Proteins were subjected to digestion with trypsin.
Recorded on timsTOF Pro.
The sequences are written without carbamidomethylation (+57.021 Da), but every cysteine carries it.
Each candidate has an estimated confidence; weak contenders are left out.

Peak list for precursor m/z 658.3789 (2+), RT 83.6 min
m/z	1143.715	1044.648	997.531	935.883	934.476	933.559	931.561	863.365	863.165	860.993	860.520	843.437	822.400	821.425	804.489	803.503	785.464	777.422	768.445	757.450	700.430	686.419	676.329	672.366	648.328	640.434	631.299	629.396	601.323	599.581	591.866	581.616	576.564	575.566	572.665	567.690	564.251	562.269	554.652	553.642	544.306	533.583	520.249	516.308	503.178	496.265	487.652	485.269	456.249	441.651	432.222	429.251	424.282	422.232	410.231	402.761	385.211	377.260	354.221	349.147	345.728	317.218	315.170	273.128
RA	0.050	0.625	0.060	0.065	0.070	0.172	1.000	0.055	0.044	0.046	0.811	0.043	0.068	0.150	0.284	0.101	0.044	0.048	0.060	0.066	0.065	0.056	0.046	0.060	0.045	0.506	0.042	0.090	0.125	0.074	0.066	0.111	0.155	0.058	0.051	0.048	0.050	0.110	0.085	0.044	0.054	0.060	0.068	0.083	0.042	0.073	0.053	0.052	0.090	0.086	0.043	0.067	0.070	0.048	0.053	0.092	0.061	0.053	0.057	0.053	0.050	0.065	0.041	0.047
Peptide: N(deam)GVIAGYPLIGLK
Confidence in the match: strong
Other contenders: none
Molecular formula: C62H102N14O17
Monoisotopic mass: 1314.7547 Da
Explained intensity: 46%
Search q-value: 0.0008
Stretches of unproven order: N1-G2, P8-I10, G11-K13
Assigned peaks: y3 at 317.218 | y6 at 640.434 | y7 at 803.503 | y8 at 860.520 | y9 at 931.561 | y10 at 1044.648 | y11 at 1143.715 | b4 at 385.211 | b5 at 456.249 | b7 at 676.329